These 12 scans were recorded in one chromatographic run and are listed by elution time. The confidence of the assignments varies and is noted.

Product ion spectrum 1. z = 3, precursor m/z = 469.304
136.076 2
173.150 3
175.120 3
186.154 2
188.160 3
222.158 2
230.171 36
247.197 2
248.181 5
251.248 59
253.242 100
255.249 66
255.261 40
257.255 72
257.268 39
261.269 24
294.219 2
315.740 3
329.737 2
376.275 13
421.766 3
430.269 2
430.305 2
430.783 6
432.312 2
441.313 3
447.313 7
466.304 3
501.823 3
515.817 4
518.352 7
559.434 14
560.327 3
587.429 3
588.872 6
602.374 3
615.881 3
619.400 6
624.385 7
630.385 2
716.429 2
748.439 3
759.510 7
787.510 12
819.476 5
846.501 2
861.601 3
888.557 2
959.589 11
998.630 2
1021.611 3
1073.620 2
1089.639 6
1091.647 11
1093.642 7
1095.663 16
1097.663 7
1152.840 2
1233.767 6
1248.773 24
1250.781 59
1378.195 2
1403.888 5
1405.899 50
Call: (tmt)-K(tmt)AETAAK(tmt)
P(correct): 90%
Calculated mass: 1404.8909 Da | Explained intensity: 23% | Cleavage: one end was not made by the enzyme
Fragment ions: 1405.899 [p], 230.171 [cleaved tag], 559.434 [a(1)], 376.275 [y(1)], 787.510 [b(3)], 959.589 [b(5)], 759.510 [a(3)], 518.352 [y(3)], 447.313 [y(2)], 619.400 [y(4)], 819.476 [y(6)], 515.817 [b(6)++], 748.439 [y(5)], 602.374 [y(4)-NH3], 587.429 [b(1)], 294.219 [b(1)++], 329.737 [b(2)++], 888.557 [b(4)]

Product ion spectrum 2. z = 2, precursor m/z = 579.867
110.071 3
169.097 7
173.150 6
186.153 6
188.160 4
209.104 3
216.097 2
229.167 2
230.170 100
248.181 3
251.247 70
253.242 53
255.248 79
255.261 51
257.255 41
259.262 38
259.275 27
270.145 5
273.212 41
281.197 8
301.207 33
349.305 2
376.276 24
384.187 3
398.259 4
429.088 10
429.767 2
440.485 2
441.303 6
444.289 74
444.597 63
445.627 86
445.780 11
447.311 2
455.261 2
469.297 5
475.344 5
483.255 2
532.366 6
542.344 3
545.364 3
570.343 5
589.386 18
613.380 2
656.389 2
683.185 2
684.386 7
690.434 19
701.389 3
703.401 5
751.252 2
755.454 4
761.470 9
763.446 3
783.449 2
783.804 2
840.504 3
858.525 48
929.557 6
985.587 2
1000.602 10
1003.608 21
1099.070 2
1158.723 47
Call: (tmt)-APATGGVK(tmt)
P(correct): 99%
Calculated mass: 1157.7174 Da | Explained intensity: 35% | Cleavage: one end was not made by the enzyme
Fragment ions: 230.170 [cleaved tag], 858.525 [y(7)], 1158.723 [p], 273.212 [a(1)], 301.207 [b(1)], 376.276 [y(1)], 690.434 [y(5)], 589.386 [y(4)], 761.470 [y(6)], 684.386 [b(6)], 441.303 [a(3)], 532.366 [y(3)], 270.145 [int PAT], 570.343 [b(4)], 475.344 [y(2)], 469.297 [b(3)], 398.259 [b(2)], 384.187 [int PATGG], 783.449 [b(7)], 483.255 [int PATGGV], 656.389 [a(6)], 216.097 [int TGG], 429.767 [y(7)++]

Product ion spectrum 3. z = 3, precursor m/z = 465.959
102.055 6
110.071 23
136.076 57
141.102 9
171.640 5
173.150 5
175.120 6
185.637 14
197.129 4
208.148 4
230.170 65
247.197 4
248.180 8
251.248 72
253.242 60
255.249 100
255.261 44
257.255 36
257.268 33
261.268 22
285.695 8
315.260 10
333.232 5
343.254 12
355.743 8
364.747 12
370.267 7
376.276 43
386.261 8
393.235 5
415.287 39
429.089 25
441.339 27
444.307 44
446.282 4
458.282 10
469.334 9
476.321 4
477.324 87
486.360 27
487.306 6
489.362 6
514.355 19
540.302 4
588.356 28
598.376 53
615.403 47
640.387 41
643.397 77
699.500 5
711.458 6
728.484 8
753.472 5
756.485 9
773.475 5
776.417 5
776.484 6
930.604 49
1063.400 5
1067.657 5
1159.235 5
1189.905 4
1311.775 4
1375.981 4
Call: K(tmt)GTVLYEK(tmt)
P(correct): 50%
Could also be: (tmt)-KGTVLYEK(tmt), 5%; another sequence or form, 45%
Fragment ions for the leading candidate: 230.170 [cleaved tag], 136.076 [Y immonium], 598.376 [b(4)-NH3], 615.403 [b(4)], 376.276 [y(1)], 415.287 [b(2)], 364.747 [b(5)++], 355.743 [b(5)-H2O++], 728.484 [b(5)], 711.458 [b(5)-NH3], 487.306 [y(2)-H2O], 102.055 [E immonium], 446.282 [b(6)++], 208.148 [b(2)++]

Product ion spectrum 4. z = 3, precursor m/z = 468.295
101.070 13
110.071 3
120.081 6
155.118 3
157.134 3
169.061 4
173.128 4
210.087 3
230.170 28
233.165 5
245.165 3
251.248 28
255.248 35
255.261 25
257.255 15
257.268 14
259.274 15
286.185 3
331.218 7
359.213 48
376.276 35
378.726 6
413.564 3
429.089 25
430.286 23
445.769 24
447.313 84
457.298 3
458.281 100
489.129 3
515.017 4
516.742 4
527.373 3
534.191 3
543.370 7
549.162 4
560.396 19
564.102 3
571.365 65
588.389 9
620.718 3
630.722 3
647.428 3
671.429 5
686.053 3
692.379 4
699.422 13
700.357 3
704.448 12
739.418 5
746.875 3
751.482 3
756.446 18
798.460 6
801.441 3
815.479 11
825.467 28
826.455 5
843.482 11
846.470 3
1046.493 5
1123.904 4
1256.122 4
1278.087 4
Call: (tmt)-EVLQGSLAK(tmt)
P(correct): 99%
Calculated mass: 1401.8597 Da | Explained intensity: 63% | Taxon: Cyprinodon variegatus
Fragment ions: 458.281 [b(2)], 447.313 [y(2)], 571.365 [b(3)], 359.213 [b(1)], 376.276 [y(1)], 825.467 [b(6)-H2O], 230.170 [cleaved tag], 430.286 [a(2)], 560.396 [y(3)], 756.446 [b(5)], 101.070 [Q immonium], 699.422 [b(4)], 704.448 [y(5)], 815.479 [y(6)-NH3], 843.482 [b(6)], 543.370 [a(3)], 331.218 [a(1)], 739.418 [b(5)-NH3], 826.455 [b(6)-NH3], 671.429 [a(4)], 647.428 [y(4)]

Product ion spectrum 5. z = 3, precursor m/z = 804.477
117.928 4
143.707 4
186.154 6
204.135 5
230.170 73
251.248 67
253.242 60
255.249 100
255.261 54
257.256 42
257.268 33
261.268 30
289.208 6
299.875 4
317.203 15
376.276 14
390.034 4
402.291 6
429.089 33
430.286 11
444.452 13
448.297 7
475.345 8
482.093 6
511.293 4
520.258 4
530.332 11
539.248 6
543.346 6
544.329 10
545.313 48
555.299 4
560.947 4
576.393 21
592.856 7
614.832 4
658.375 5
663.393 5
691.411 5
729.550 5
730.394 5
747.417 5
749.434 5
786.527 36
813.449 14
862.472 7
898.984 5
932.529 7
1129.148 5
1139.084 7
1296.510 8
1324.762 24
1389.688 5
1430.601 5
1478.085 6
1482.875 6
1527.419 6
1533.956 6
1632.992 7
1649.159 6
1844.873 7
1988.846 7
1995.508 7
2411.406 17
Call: (tmt)-SLN(deam)GQK(tmt)PPGASEPITVK(tmt)
P(correct): 99%
Calculated mass: 2410.4040 Da | Explained intensity: 34%
Fragment ions: 230.170 [cleaved tag], 545.313 [b(3)], 786.527 [y(5)], 1324.762 [y(11)], 576.393 [y(3)], 2411.406 [p], 317.203 [b(1)], 376.276 [y(1)], 813.449 [b(12)++], 430.286 [b(2)], 544.329 [b(6)++], 475.345 [y(2)], 592.856 [b(7)++], 402.291 [a(2)], 539.248 [int PPGASE], 543.346 [int GQK(tmt)], 289.208 [a(1)], 658.375 [int N(deam)GQK(tmt)], 730.394 [b(5)]

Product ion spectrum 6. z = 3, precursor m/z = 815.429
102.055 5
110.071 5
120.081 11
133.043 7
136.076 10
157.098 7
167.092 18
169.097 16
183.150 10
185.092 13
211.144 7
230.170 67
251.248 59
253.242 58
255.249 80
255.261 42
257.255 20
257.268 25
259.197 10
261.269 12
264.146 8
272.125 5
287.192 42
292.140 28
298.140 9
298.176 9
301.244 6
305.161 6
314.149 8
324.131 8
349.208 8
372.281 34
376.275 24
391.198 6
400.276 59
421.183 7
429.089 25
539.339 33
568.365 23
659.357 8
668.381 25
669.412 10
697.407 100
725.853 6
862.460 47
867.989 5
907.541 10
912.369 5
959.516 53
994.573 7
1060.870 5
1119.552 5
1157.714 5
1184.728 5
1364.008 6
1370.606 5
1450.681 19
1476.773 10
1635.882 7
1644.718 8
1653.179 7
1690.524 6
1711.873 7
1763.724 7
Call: (tmt)-GIPAEPLSPSFC(cam)PH(cam)EYK(tmt)
P(correct): 75%
Could also be: another sequence or form, 25%
Fragment ions: 697.407 [b(5)], 230.170 [cleaved tag], 400.276 [b(2)], 959.516 [y(5)], 862.460 [y(4)], 287.192 [b(1)], 372.281 [a(2)], 539.339 [y(2)], 292.140 [int PH(cam)], 668.381 [y(3)], 376.275 [y(1)], 568.365 [b(4)], 169.097 [int PA], 185.092 [int SP], 120.081 [F immonium], 136.076 [Y immonium], 259.197 [a(1)], 183.150 [int IP-CO], 669.412 [a(5)], 907.541 [b(7)], 298.176 [int PLS], 298.140 [int PAE], 324.131 [int H(cam)E], 264.146 [int PH(cam)-CO], 157.098 [int SP-CO], 133.043 [C(cam) immonium], 421.183 [int PH(cam)E], 211.144 [int IP], 994.573 [b(8)], 725.853 [y(9)++], 1119.552 [y(6)], 110.071 [H immonium], 272.125 [int SPS], 102.055 [E immonium]

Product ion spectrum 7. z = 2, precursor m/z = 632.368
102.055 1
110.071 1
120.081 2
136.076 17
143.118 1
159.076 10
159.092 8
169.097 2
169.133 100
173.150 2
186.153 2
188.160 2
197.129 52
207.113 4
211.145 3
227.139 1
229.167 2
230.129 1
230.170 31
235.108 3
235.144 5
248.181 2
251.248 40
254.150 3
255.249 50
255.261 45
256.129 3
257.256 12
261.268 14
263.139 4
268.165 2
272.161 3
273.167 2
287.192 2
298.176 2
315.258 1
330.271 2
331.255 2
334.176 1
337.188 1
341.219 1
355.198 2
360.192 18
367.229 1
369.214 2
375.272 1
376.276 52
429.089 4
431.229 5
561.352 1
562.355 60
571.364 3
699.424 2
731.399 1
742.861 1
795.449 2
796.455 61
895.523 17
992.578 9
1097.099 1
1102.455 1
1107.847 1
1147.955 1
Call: TGIPVYAWK(tmt)
P(correct): 99%
Calculated mass: 1262.7226 Da | Explained intensity: 44% | Taxon: Cyprinodon variegatus
Fragment ions: 796.455 [y(4)], 562.355 [y(2)], 376.276 [y(1)], 230.170 [cleaved tag], 360.192 [int PVY], 136.076 [Y immonium], 895.523 [y(5)], 159.076 [b(2)], 992.578 [y(6)], 159.092 [W immonium], 431.229 [int PVYA], 272.161 [b(3)], 254.150 [b(3)-H2O], 369.214 [b(4)], 268.165 [int GIP], 341.219 [a(4)], 334.176 [int VYA]

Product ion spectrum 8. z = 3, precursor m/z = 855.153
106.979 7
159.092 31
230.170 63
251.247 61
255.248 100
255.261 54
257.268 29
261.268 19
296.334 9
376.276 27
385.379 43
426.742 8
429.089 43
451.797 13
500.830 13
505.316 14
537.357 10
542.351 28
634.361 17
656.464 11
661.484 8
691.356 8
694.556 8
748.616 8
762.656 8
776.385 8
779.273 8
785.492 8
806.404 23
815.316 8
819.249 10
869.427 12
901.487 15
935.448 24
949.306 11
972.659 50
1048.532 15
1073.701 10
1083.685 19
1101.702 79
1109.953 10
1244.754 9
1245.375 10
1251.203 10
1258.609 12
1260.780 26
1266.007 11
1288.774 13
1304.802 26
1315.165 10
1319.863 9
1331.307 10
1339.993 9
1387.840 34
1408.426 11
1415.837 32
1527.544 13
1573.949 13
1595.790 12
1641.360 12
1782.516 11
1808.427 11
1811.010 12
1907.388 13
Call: (tmt)-IK(tmt)GGSVTWQVLEGDEEK(tmt) picked at isotope +1
P(correct): 99%
Calculated mass: 2561.4310 Da | Explained intensity: 34% | Taxon: Cyprinodon variegatus
Fragment ions: 1101.702 [b(7)], 230.170 [cleaved tag], 1387.840 [a(9)], 1415.837 [b(9)], 159.092 [W immonium], 542.351 [b(7)-H2O++], 376.276 [y(1)], 935.448 [y(6)], 806.404 [y(5)], 1083.685 [b(7)-H2O], 634.361 [y(3)], 1048.532 [y(7)], 505.316 [y(2)], 500.830 [b(6)++], 1073.701 [a(7)]

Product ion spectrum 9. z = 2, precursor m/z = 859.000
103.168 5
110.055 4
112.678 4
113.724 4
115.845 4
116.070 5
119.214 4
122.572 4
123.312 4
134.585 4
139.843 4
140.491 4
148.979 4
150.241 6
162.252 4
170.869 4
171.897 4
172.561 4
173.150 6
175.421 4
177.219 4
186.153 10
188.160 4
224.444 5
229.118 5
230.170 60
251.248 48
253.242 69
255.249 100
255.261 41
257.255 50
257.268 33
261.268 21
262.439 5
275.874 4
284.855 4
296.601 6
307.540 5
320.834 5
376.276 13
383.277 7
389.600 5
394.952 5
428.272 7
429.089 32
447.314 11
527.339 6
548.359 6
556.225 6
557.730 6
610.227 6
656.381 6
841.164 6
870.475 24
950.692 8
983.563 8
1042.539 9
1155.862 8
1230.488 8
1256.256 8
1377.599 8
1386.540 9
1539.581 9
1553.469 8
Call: (tmt)-PTVEVDLWTAK(tmt)
P(correct): 90%
Calculated mass: 1715.9864 Da | Explained intensity: 18% | Cleavage: one end was not made by the enzyme
Fragment ions: 230.170 [cleaved tag], 870.475 [b(6)], 376.276 [y(1)], 447.314 [y(2)], 983.563 [b(7)], 428.272 [b(2)], 527.339 [b(3)], 548.359 [y(3)], 656.381 [b(4)]

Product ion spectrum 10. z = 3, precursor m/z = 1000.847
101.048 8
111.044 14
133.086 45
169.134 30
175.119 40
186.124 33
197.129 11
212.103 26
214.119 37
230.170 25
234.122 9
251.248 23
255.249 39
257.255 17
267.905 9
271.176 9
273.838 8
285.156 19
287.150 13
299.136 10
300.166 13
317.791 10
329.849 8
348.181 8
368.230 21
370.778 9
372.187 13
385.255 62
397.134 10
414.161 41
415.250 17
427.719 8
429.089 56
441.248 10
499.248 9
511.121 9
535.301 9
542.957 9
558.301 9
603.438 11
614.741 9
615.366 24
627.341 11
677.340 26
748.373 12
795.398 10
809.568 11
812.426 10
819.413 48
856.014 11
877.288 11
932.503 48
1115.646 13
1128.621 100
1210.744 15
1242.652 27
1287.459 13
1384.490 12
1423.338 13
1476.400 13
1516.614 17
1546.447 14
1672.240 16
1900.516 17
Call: NVASLGGNVVSAYPNSDLNPVLAAGSC(cam)VVR
P(correct): 90%
Calculated mass: 2999.5135 Da | Explained intensity: 37%
Fragment ions: 1128.621 [y(11)], 819.413 [y(8)], 932.503 [y(9)], 414.161 [int PNSD], 175.119 [y(1)], 214.119 [b(2)], 186.124 [a(2)], 1242.652 [y(12)], 677.340 [y(6)], 285.156 [b(3)], 372.187 [b(4)], 748.373 [y(7)], 795.398 [b(9)-NH3], 812.426 [b(9)], 299.136 [int PNS]

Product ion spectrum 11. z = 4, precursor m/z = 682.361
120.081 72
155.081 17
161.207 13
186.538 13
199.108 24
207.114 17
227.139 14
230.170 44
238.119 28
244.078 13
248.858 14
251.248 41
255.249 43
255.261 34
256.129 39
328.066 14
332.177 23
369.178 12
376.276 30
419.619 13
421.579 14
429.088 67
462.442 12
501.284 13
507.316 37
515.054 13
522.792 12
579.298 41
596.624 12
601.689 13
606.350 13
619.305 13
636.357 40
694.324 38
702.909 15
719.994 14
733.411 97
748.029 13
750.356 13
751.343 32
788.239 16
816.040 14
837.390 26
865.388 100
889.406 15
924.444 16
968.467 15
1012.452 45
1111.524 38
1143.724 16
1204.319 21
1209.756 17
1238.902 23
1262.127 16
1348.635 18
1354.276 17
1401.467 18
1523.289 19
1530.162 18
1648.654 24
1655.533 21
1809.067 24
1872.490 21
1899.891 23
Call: (tmt)-GYEN(deam)GNFVGPTIISNVTPEMK(tmt)
P(correct): 98%
Calculated mass: 2725.4039 Da | Explained intensity: 45% | Taxon: Cyprinodon variegatus
Fragment ions: 865.388 [b(6)], 733.411 [y(4)], 120.081 [F immonium], 1012.452 [b(7)], 230.170 [cleaved tag], 579.298 [b(3)], 636.357 [y(3)], 256.129 [int GPT], 1111.524 [b(8)], 694.324 [b(4)], 507.316 [y(2)], 751.343 [b(5)], 376.276 [y(1)], 238.119 [int GPT-H2O], 837.390 [a(6)], 1348.635 [b(11)-H2O]

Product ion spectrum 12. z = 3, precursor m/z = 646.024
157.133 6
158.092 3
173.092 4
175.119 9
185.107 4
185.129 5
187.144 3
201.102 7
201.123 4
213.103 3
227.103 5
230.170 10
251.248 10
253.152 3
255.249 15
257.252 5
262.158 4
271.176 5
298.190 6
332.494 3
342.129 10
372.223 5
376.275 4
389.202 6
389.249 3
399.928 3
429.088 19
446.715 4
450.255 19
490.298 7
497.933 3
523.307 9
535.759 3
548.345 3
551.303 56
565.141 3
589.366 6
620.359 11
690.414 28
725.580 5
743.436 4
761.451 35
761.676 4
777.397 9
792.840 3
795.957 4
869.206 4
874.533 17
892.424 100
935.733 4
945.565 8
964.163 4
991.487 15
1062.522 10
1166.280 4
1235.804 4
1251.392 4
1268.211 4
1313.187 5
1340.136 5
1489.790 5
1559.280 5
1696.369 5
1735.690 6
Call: unassigned

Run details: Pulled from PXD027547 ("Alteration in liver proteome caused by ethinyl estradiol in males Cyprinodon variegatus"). Taxon: Cyprinodon variegatus. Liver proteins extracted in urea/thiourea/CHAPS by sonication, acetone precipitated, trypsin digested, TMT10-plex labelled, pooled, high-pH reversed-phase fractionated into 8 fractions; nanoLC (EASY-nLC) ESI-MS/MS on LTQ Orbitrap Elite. Sample details: run type: fraction series; material: liver; sex: male; TMT mix: 5 ethinyl estradiol 100 ng/L pools and 5 solvent control (DMSO) pools; time: 7 days exposure. Digestion: trypsin. Acquisition instrument: LTQ Orbitrap Elite.